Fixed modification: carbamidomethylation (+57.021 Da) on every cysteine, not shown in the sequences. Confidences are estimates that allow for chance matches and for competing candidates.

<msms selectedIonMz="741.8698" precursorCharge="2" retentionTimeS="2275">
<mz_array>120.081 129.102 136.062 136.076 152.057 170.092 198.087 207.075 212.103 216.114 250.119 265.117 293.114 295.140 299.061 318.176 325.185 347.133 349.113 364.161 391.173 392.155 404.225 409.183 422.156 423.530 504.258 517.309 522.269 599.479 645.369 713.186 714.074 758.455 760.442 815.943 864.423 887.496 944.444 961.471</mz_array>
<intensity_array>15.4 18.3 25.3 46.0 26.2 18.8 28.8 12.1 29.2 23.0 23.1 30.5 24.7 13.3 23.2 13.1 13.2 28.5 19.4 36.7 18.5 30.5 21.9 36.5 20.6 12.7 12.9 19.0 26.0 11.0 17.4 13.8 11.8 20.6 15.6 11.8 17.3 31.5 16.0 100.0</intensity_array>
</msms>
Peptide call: [+26.0157]-NGPNLPPSSQFNGK 35%
What each peak is:
ion	m/z
y3	318.176
y8	864.423
y9	961.471
b2	198.087
b3	295.140
b4	409.183
b5	522.269
y1-H2O	129.102
y9-NH3	944.444
b4-H2O	391.173
b4-NH3	392.155
b5-H2O	504.258
a2	170.092
int(PNL)	325.185
Imm-F	120.081

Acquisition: Protease for the digest: trypsin. For these measurements the instrument was Q Exactive HF.